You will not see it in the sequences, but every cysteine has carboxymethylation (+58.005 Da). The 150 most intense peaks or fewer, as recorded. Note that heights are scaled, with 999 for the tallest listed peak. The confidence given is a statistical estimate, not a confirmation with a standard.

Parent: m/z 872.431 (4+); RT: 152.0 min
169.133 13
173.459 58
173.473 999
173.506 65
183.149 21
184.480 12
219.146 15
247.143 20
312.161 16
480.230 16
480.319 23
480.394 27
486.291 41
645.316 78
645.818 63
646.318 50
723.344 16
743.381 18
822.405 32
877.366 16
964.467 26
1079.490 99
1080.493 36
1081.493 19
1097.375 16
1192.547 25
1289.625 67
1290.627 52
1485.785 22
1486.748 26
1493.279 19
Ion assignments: a2 = 219.146 | b2 = 247.143 | y4 = 486.291 | y11²⁺ = 645.316 | y11²⁺ isotope = 645.818 | y11²⁺ 2nd isotope = 646.318 | y13²⁺ = 743.381 | b7 = 822.405 | y8 = 964.467 | y9 = 1079.490 | y9 isotope = 1080.493 | y9 2nd isotope = 1081.493 | y11 = 1289.625 | y11 isotope = 1290.627
Best candidate: VFLDEAFGFDNTGTFQVLPVPLN(+0.98)GEYEPLEK
ID confidence: 60%
Other candidates: other 40%
Precursor neutral mass: 3485.695 Da

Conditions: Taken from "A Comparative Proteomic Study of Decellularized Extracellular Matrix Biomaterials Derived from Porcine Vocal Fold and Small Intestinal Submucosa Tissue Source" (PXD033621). The sample was prepared from Sus scrofa. Experimental condition: material: small intestinal submucosa; treatment: decellularized (commercial). The digestion used trypsin. Recorded on Orbitrap Fusion.